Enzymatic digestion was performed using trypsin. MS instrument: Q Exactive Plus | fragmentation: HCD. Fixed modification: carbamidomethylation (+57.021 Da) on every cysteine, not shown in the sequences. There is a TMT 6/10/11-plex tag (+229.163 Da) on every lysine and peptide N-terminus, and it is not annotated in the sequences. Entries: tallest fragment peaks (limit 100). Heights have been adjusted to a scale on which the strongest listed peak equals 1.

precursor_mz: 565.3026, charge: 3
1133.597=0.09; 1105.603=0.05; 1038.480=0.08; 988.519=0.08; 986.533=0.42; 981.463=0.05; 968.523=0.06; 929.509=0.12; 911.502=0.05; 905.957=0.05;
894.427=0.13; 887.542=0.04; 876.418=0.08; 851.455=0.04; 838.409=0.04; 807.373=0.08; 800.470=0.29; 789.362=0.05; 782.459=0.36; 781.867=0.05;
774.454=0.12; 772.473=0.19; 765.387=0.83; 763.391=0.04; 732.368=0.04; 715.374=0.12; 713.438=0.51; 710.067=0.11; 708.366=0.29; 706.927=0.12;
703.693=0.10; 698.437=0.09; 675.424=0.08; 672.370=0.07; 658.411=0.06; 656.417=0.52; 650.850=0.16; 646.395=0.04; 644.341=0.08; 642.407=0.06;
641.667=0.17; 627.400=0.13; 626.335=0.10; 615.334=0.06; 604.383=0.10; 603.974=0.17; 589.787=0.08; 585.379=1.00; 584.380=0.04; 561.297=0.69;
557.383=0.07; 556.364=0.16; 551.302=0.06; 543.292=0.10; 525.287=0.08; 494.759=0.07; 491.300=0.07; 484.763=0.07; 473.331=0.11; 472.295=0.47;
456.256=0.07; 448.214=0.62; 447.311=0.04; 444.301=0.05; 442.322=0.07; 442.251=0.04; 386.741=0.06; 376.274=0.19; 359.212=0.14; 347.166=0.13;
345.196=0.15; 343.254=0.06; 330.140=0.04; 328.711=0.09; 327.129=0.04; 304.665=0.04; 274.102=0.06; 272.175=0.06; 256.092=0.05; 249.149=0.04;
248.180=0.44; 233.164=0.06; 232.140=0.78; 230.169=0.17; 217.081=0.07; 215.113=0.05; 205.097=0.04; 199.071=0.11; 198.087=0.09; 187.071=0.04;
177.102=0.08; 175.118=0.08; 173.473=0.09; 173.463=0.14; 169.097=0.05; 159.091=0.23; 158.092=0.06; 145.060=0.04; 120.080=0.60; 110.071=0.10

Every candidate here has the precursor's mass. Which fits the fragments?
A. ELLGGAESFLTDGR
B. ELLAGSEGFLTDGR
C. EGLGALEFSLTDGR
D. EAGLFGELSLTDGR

Candidate B. The b and y ion matches total 12 for A, 19 for B, 7 for C and 7 for D.

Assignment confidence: 0.99
Annotated peaks: y1 at 175.118, y2 at 232.140, y3 at 347.166, y4 at 448.214, y5 at 561.297, y6 at 708.366, y7 at 765.387, y8 at 894.427, y9 at 981.463, y10 at 1038.480, b1 at 359.212, b2 at 472.295, b3 at 585.379, b4 at 656.417, b5 at 713.438, b6 at 800.470, b7 at 929.509, b8 at 986.533, b9 at 1133.597, y1-NH3 at 158.092, y2-NH3 at 215.113, y3-NH3 at 330.140, y5-H2O at 543.292, y8-H2O at 876.418, b6-H2O at 782.459, b7-H2O at 911.502, b8-H2O at 968.523, a2 at 444.301, a3 at 557.383, a6 at 772.473, a9 at 1105.603, internal GS at 145.060, internal GF-CO at 177.102, internal EG at 187.071, internal SE-H2O at 199.071, internal GF at 205.097, internal SE at 217.081, internal GSE-H2O at 256.092, internal GSE at 274.102, imm F at 120.080, intact tag at 230.169
Likely interfering peptide: TTLTQIFANPK, 3+, precursor 564.67. Ions: y1 at 376.274, y2 at 473.331, b4 at 646.395, y4 at 658.411, b5 at 774.454, b6 at 887.542